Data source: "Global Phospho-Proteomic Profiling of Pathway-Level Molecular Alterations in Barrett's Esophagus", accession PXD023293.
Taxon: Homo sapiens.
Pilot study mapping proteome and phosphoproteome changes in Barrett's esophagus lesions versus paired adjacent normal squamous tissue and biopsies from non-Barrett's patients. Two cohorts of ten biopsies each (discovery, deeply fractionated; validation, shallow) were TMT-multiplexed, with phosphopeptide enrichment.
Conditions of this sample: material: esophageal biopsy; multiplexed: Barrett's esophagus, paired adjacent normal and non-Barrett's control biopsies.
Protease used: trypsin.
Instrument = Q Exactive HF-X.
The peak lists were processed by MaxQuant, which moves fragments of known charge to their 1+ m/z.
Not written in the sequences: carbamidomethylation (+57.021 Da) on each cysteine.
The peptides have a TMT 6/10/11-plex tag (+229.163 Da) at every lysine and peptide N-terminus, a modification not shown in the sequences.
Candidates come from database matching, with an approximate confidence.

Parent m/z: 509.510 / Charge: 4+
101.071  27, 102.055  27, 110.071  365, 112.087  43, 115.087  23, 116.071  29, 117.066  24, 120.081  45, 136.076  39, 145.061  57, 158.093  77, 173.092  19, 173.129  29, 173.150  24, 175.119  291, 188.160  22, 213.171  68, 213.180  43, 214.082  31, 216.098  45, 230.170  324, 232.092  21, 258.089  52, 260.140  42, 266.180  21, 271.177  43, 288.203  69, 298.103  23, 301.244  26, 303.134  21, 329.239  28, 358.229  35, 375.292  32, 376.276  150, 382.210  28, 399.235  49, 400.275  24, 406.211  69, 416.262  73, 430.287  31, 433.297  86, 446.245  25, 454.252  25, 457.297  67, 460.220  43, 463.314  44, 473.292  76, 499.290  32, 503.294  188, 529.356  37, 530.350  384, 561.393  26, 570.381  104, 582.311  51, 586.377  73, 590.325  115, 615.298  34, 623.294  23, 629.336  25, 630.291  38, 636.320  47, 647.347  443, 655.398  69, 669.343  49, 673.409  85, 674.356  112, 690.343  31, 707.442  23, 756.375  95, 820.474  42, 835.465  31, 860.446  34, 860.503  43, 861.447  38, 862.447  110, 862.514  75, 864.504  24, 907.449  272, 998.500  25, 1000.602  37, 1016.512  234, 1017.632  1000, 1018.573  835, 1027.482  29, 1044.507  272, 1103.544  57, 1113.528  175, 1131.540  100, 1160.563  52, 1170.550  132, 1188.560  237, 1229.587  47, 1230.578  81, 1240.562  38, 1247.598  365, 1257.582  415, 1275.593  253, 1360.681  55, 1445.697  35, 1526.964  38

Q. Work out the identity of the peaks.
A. y1 +R at 175.119; y2 +L at 288.203; y3 +Q at 416.262; y4 +S at 503.294; y5 +S at 590.325; y6 +G at 647.347; b1 +Q at 358.229; b3 +YD at 636.320; b5 +RD at 907.449; b6 +H at 1044.507; b7 +S at 1131.540; b8 +G at 1188.560; b9 +S at 1275.593; b11 +LG at 1445.697; y1-NH3 at 158.093; y2-NH3 at 271.177; y3-NH3 at 399.235; y6-H2O at 629.336; b6-NH3 at 1027.482; b7-H2O at 1113.528; b8-H2O at 1170.550; b9-H2O at 1257.582; a6 at 1016.512; a7 at 1103.544; a8 at 1160.563; a9 at 1247.598; internal SGS-H2O at 214.082; internal SGS at 232.092; imm. Q at 101.071; imm. H at 110.071; imm. R-NH3 at 112.087; imm. Y at 136.076; cleaved tag at 230.170

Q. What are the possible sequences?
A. QYDRDHSGSLGSSQLR [0.99]

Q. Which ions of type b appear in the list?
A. b1, b3, b5, b6, b7, b8, b9 and b11.

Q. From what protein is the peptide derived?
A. Calpain small subunit 2 (CAPNS2, Q96L46), residues 160 to 175.